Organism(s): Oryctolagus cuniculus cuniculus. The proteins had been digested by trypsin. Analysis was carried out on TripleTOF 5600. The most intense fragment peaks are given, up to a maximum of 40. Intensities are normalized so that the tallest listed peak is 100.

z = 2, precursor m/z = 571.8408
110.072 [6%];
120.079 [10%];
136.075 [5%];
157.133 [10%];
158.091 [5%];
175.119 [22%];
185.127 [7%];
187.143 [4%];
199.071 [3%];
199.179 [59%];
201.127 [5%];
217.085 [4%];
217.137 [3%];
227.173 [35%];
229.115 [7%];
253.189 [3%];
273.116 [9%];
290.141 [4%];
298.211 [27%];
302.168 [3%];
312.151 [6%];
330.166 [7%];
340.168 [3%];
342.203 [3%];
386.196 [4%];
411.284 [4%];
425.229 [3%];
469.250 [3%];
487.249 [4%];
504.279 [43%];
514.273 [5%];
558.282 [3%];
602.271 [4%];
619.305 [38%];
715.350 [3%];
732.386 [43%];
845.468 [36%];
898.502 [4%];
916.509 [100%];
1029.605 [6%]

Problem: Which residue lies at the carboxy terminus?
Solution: R (arginine).

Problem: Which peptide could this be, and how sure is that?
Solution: LLALLDTLDR (99%)

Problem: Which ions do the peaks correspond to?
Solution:
175.119: y_1
290.141: y_2
504.279: y_4
619.305: y_5
732.386: y_6
845.468: y_7
916.509: y_8
1029.605: y_9
227.173: b_2
298.211: b_3
158.091: y_1-17
273.116: y_2-17
386.196: y_3-17
487.249: y_4-17
602.271: y_5-17
715.350: y_6-17
898.502: y_8-18
199.179: a_2
157.133: internal LA-28
185.127: internal LA
330.166: internal LDT
342.203: internal LLD

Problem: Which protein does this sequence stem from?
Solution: Serine/threonine-protein phosphatase 2A activator (PTPA, Q28717), residues 77 to 86.